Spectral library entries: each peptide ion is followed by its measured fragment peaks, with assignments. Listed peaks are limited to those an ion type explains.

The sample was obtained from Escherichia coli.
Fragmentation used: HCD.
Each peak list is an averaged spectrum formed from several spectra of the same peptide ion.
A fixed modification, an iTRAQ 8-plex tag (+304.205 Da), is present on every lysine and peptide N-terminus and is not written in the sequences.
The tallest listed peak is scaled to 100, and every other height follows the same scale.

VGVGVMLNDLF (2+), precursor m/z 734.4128
104.054 | 69 (Imm-M)
166.088 | 18 (y1)
214.120 | 6 (int. GVG)
279.173 | 10 (y2)
288.138 | 6 (int. GVM)
305.212 | 28 (tag ion)
343.164 | 40 (int. LND)
359.179 | 7 (int. MLN)
376.287 | 7 (a1)
404.282 | 70 (b1)
461.305 | 36 (b2)
474.207 | 17 (int. MLND)
532.379 | 13 (a3)
560.374 | 39 (b3)
617.396 | 70 (b4)
688.470 | 18 (a5)
716.464 | 100 (b5)
819.504 | 8 (a6)
847.506 | 62 (b6)
960.585 | 9 (b7)
1074.626 | 5 (b8)
1189.660 | 22 (b9)
Estimated confidence: 99%

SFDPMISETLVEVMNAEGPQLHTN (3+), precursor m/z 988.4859
101.072 | 15 (Imm-Q)
102.056 | 20 (Imm-E)
104.054 | 19 (Imm-M)
110.072 | 27 (Imm-H)
186.088 | 7 (y3 2+)
217.083 | 18 (y2-NH3)
234.108 | 7 (y2)
258.110 | 12 (int. AEG)
283.142 | 12 (int. GPQ)
300.121 | 73 (int. SET-H2O)
305.211 | 11 (tag ion)
317.130 | 7 (int. MNA)
318.132 | 16 (int. SET)
353.158 | 24 (y3-H2O)
371.167 | 40 (y3)
392.244 | 10 (b1)
466.246 | 7 (y4-H2O)
484.257 | 11 (y4)
539.315 | 10 (b2)
654.341 | 100 (b3)
709.368 | 16 (y6)
748.373 | 9 (y7-H2O)
751.393 | 13 (b4)
766.390 | 24 (y7)
767.380 | 12 (y7 isotope)
882.436 | 77 (b5)
895.423 | 11 (y8)
966.470 | 11 (y9)
995.521 | 71 (b6)
1064.551 | 11 (b7-H2O)
1080.513 | 16 (y10)
1082.550 | 12 (b7)
1211.577 | 24 (b8)
1294.633 | 31 (b9-H2O)
1312.644 | 16 (b9)
1425.731 | 8 (b10)
Estimated confidence: 99%